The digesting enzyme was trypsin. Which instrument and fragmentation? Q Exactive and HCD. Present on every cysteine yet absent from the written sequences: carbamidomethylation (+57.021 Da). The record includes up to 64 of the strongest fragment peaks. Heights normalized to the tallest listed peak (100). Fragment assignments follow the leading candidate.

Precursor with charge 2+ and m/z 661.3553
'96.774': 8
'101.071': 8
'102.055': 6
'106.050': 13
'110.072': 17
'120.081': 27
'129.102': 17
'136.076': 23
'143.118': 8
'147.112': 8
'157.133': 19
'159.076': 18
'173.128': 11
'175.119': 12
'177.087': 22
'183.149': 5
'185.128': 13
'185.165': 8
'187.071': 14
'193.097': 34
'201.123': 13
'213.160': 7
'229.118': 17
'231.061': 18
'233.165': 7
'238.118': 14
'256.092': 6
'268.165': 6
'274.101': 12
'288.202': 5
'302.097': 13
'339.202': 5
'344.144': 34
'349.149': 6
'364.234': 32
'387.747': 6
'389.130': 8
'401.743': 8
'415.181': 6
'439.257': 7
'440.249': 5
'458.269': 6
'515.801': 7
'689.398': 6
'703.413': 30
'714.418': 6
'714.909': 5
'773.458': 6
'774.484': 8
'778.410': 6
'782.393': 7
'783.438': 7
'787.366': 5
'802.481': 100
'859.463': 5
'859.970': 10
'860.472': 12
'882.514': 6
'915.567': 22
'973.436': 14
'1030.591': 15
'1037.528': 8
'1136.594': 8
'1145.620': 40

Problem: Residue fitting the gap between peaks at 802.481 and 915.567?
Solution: The separation is 113.086, consistent with leucine or isoleucine (L/I) at residue mass 113.084.

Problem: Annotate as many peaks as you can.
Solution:
Imm-E	102.055
y1	106.050
Imm-H	110.072
y2-H2O	159.076
y2	177.087
y3-H2O	274.101
int. DDA	302.097
int. IDD	344.144
b3	364.234
y4-H2O	389.130
b7++	401.743
int. IDDA	415.181
int. PELV	439.257
b9++	515.801
b6	703.413
a7	774.484
b7	802.481
b8	915.567
b9	1030.591
b10	1145.620

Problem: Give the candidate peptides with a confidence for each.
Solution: LLHPELVIDDAS (0.99)